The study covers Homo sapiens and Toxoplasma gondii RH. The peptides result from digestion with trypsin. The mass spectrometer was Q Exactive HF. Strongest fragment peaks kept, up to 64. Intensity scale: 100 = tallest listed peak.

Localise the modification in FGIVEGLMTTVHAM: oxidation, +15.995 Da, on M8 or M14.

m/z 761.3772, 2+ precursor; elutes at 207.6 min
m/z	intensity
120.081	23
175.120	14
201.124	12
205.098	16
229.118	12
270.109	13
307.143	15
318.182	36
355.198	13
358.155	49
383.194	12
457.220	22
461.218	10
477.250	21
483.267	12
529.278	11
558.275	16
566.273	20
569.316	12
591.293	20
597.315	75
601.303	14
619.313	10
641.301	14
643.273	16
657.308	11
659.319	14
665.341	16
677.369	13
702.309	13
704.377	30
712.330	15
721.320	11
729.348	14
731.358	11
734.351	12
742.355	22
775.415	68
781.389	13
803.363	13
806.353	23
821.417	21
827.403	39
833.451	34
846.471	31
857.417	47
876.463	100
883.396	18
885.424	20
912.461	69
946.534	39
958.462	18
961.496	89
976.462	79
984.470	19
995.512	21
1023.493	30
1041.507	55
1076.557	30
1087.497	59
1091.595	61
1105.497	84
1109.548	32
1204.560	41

Supporting ion data: y3 at 358.155, y4 at 457.220 and y5 at 558.275. Fit: M8, not M14. Site = M8; peptide = FGIVEGLM(ox)TTVHAM.

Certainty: confident, 99%
Peak labels: y10 at 1105.50, y9 at 976.46, y9-CH4SO at 912.46, y10-H2O at 1087.50, y10-CH4SO at 1041.51, y3 at 358.16, y11 at 1204.56, b3 at 318.18, y7 at 806.35, Imm-F at 120.08, y4 at 457.22, y7-CH4SO at 742.36, y9-H2O at 958.46, b2 at 205.10, y5 at 558.28, y6-H2O at 641.30, y6 at 659.32